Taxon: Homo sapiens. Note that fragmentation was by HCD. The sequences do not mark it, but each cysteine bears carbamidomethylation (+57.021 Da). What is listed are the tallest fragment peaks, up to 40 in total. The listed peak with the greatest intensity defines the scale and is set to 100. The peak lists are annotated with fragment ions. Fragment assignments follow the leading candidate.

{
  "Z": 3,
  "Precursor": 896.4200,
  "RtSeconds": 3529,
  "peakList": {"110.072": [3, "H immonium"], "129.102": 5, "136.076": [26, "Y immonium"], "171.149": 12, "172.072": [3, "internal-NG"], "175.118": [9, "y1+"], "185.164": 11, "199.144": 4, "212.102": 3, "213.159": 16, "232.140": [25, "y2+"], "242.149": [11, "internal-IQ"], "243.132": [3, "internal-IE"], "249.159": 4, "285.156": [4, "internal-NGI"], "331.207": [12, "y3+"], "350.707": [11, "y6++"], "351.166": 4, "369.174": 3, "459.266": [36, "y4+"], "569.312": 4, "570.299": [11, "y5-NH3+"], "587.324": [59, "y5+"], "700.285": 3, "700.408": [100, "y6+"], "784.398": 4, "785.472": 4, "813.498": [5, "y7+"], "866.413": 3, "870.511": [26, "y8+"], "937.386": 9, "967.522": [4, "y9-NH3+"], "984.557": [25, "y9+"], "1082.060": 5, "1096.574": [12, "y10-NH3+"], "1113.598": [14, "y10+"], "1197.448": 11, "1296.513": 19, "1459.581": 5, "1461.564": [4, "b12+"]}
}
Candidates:
1. (ac)-VNDDCTHEADVYIENGIIQQVGR: 0.99
PTMs: acetylation on the N-terminus
Bond coverage: 11 of 22
Protein match: Dihydropyrimidinase-related protein 5 (DPYSL5, Q9BPU6)
Residues: 18-40
Taxon: Homo sapiens
Observed mass: 2686.238 Da
Stretches of unproven order: V1-Y12